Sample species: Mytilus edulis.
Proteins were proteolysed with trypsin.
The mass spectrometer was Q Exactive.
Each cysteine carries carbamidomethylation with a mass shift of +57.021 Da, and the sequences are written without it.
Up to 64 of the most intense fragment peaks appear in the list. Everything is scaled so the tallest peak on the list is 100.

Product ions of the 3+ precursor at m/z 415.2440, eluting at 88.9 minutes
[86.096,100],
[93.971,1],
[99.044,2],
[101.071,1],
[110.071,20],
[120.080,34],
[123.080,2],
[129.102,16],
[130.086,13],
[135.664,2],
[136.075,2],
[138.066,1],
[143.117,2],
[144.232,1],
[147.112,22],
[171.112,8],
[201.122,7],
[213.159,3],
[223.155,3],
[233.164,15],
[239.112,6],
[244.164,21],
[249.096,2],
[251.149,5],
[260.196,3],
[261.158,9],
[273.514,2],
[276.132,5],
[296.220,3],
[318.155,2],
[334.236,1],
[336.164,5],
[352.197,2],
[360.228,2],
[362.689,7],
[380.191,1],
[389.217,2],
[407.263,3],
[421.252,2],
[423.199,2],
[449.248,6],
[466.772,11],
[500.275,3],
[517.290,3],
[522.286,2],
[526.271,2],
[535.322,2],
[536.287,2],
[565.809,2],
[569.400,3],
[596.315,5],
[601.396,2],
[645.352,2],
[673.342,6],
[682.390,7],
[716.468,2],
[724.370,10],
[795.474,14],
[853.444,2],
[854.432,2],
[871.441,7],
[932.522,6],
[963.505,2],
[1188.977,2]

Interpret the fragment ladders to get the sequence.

The precursor has m/z 415.2440 and charge 3+, which gives a neutral mass of 1242.710 Da.

Stepping through the y ions from the C-terminus, beginning from water plus a proton (19.018):
y1 147.112: +128.094 = K
y2 260.196: +113.084 = L/I
y3 407.263: +147.067 = F
y4 535.322: +128.059 = Q
y5 682.390: +147.068 = F
y6 795.474: +113.084 = L/I
Beyond the last y ion, up to the whole peptide (MH+): 448.24 = a gap, not read here

So far the sequence reads [gap 448.24]LFQFLK, with masses in place of the unread parts. L is written for L/I.

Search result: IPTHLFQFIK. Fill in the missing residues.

The gap of 448.24 is IPTH, calculated 448.243.
Its calculated mass is 1242.712 Da, and the precursor gives 1242.710.

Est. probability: 0.98
Annotated peaks: immonium L/I (86.096), immonium Q (101.071), immonium H (110.071), immonium F (120.080), y1-H2O (129.102), y1-NH3 (130.086), y1 (147.112), internal HL-CO (223.155), internal LF-CO (233.164), internal TH (239.112), internal HL (251.149), y2 (260.196), internal LF (261.158), internal FQ (276.132), internal PTH-H2O (318.155), internal PTH (336.164), internal THL (352.197), internal LFQ (389.217), y3 (407.263), a4 (421.252), internal FQF (423.199), b4 (449.248), y7(2+) (466.772), y8(2+) (517.290), y4 (535.322), internal LFQF (536.287), internal PTHLF (596.315), y5 (682.390), internal PTHLFQ (724.370), y6 (795.474)